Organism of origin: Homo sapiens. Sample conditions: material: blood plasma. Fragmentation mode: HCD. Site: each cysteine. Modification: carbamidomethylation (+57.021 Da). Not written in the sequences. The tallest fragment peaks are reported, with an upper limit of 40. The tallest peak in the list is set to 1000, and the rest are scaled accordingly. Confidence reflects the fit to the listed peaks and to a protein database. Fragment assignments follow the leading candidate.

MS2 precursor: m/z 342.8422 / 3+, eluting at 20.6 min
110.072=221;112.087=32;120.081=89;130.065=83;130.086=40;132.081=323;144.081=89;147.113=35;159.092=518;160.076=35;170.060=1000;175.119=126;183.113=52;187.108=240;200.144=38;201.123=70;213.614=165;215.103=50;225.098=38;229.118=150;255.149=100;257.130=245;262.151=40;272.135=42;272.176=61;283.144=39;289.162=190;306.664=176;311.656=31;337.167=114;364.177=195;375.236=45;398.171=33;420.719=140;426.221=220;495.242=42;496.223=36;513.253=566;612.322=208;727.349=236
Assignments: immonium H at 110.072, immonium R-NH3 at 112.087, immonium W at 159.092, y1 at 175.119, internal-VS at 187.108, internal-LD-CO at 201.123, y3^2+ at 213.614, internal-DV at 215.103, internal-SH at 225.098, internal-LD at 229.118, y4^2+ at 257.130, y2-NH3 at 272.135, a2 at 272.176, y2 at 289.162, y5^2+ at 306.664, parent-NH3^3+ at 337.167, y6^2+ at 364.177, y7^2+ at 420.719, y3 at 426.221, y4-H2O at 495.242, y4-NH3 at 496.223, y4 at 513.253, y5 at 612.322, y6 at 727.349
Candidates:
  WLDVSHNR: firm
Modifications: none; Protein match: Insulin-like growth factor-binding protein complex acid labile subunit (IGFALS, P35858); Taxon: Homo sapiens; Neutral mass: 1025.505 Da; Order not shown by the fragments: none